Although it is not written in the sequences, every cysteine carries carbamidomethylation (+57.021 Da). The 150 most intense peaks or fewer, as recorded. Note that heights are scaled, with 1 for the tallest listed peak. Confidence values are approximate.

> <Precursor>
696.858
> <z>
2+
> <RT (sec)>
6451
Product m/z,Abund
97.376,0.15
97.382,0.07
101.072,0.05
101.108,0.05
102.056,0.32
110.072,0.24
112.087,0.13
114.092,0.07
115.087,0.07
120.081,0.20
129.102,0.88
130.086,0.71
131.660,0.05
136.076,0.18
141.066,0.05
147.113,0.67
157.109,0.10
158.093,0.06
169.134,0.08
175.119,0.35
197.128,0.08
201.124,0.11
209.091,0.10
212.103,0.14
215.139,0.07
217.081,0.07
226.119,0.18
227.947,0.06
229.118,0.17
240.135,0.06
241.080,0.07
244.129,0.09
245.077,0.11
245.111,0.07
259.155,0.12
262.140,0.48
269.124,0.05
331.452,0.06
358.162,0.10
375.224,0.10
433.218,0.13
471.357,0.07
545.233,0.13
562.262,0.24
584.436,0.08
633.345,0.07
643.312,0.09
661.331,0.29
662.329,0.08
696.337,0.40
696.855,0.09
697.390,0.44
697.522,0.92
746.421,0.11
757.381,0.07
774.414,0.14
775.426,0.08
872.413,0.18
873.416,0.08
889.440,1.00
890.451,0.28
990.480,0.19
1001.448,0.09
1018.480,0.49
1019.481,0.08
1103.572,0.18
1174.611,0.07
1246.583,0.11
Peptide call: RFEEVLDELDK (99%)
Mods: none | Molecular formula: C61H97N15O22 | Theoretical neutral mass: 1391.6933 Da | Explained intensity: 61% | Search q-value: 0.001 | Protein match: Intraflagellar transport protein 74 (IFT74, Q6RCE1) | Protein's organism: Chlamydomonas reinhardtii | Neutral mass: 1391.701 Da | Stretches of unproven order: R1-E3
Peak assignments:
- b7, 889.440
- y1-18, 129.102
- y1-17, 130.086
- y1, 147.113
- b8, 1018.480
- y2, 262.140
- immonium E, 102.056
- b5, 661.331
- b7 M+1, 890.451
- b4, 562.262
- immonium F, 120.081
- b7-17, 872.413
- int EV, 229.118
- b6, 774.414
- b4-17, 545.233
- b3, 433.218
- immonium R-17, 112.087
- b10, 1246.583
- a6, 746.421
- int DE, 245.077
- int EV-28, 201.124
- int EEV, 358.162
- y3, 375.224
- parent(2+), 696.855
- b8-17, 1001.448
- y2-18, 244.129
- b8 M+1, 1019.481
- b5 M+1, 662.329
- b7-17 M+1, 873.416
- int DE-28, 217.081
- y2-17, 245.111
- b6-17, 757.381
- immonium K, 101.108

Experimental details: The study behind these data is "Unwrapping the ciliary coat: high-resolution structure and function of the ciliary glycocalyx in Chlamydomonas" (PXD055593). The analysed material came from Chlamydomonas reinhardtii. Sample details: strain: M32; genotype: wild type; material: isolated cilia. The peptides come from proteins digested with trypsin. The mass spectrometer used was Q Exactive HF, with HCD as the fragmentation method.